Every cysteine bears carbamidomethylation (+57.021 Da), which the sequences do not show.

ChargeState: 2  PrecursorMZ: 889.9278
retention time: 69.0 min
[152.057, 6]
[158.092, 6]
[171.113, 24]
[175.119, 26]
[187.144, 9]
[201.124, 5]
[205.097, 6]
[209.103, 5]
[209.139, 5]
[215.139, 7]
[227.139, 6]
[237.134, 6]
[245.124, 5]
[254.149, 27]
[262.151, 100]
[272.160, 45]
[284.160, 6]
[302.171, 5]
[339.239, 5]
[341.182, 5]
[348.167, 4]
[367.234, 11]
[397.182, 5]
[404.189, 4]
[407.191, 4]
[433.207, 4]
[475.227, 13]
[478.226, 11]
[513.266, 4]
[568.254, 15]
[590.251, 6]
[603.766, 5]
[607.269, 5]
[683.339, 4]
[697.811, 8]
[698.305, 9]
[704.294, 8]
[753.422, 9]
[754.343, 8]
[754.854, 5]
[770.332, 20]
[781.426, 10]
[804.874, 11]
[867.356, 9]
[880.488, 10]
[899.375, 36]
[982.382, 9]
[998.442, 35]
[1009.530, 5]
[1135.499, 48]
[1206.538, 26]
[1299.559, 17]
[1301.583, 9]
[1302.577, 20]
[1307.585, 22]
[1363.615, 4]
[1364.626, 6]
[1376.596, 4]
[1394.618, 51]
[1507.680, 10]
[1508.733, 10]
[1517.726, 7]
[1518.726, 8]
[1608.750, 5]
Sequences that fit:
  GITISTAHVEYETDSR (prob. 99%)
Molecular formula: C75H119N21O29 | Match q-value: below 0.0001 | Source protein: Elongation factor Tu (tuf1, Q5LMR5) | Precursor neutral mass: 1777.841 Da | Order not shown by the fragments: G1-I2, T13-D14
Peak assignments: 262.151 y(2), 1394.618 y(12), 1135.499 y(9), 272.160 b(3), 899.375 y(7), 998.442 y(8), 254.149 b(3)-18, 175.119 y(1), 1206.538 y(10), 171.113 b(2), 1307.585 y(11), 770.332 y(6), 568.254 y(9)^2, 478.226 y(4), 804.874 y(14)^2, 367.234 b(4)-18, 880.488 b(9), 781.426 b(8), 187.144 int IT-28, 753.422 a(8), 697.811 y(12)^2, 215.139 int IT, 237.134 int HV, 284.160 int TIS-18, 158.092 y(1)-17, 201.124 int IS, 607.269 y(5), 397.182 int STAH, 209.139 int HV-28, 245.124 y(2)-17, 209.103 int AH, 1608.750 y(14), 302.171 int TIS, 1009.530 b(10), 603.766 y(10)^2, 1376.596 y(12)-18

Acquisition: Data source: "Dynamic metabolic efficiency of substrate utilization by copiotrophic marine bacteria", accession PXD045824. Species listed for the study: Alteromonas macleodii and Ruegeria pomeroyi DSS-3. The proteins underwent trypsin digestion. Note that the instrument was Orbitrap Fusion.